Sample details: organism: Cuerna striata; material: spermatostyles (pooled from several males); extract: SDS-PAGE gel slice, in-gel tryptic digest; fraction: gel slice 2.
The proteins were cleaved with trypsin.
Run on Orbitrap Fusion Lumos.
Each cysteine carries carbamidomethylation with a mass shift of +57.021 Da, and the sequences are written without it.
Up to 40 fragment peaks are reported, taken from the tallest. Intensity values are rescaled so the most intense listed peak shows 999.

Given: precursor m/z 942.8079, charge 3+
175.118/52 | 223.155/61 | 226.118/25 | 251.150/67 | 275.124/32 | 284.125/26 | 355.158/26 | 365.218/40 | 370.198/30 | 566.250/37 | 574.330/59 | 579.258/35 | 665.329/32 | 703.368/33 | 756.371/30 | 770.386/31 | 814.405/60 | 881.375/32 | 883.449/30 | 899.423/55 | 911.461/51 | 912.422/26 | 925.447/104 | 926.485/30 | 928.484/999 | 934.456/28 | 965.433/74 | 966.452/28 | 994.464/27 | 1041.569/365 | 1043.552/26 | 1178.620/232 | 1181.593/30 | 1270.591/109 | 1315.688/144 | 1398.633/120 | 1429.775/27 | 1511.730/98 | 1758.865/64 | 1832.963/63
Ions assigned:
y1	175.118
int. HL-CO	223.155
int. PQ	226.118
int. HL	251.150
int. HH	275.124
int. GPE	284.125
int. PQE	355.158
y5	574.330
b10^2	579.258
y6	703.368
b13^2	756.371
y7-NH3	814.405
y8-NH3	911.461
y8	928.484
y9	1041.569
y10	1178.620
b11	1270.591
y11	1315.688
b12	1398.633
b13	1511.730
y15	1832.963
Rank 1: GCGPEKDHLYLQLHHLPQEQLASR
Estimated confidence: 90%
Theoretical neutral mass: 2825.4031 Da
Precursor mass error: -0.4 ppm
Matched intensity: 78%
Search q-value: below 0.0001
Measured neutral mass: 2825.402 Da
Order not shown by the fragments: G1-L9, P17-Q18, Q20-S23